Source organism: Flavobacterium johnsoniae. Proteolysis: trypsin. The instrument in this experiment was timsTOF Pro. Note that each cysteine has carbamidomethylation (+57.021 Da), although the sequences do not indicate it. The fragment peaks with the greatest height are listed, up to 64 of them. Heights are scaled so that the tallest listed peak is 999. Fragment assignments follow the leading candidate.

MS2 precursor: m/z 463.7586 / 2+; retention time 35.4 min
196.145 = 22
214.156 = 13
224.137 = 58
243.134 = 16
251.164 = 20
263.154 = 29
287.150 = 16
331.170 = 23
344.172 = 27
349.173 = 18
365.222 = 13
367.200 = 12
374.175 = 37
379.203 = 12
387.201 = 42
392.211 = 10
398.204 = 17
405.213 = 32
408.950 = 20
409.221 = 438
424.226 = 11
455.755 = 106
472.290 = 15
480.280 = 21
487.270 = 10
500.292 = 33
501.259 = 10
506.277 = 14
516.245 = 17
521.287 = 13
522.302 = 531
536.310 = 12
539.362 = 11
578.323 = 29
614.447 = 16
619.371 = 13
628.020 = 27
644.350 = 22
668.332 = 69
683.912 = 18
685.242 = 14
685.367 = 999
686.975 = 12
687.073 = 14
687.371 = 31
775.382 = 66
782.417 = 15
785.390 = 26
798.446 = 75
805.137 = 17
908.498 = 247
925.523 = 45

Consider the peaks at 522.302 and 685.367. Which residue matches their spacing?
Here the gap is 163.065, a match for tyrosine (Y) with its residue mass of 163.063.

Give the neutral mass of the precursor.
That works out to 925.503 Da: (m/z − 1.00728) × 2.

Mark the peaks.
* 685.367 = y5
* 522.302 = y4
* 409.221 = y3
* 798.446 = y6
* 668.332 = y5-NH3
* 224.137 = b2-H2O
* 387.201 = b3-H2O
* 500.292 = b4-H2O
* 405.213 = b3
* 214.156 = a2
* 424.226 = int(YLF)

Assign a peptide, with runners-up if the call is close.
QIYLFSR [99%]

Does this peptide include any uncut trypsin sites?
No.

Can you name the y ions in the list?
y3, y4, y5 and y6.

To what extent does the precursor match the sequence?
Theory gives m/z 463.7584; the error is then +0.5 ppm.

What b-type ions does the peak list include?
b3.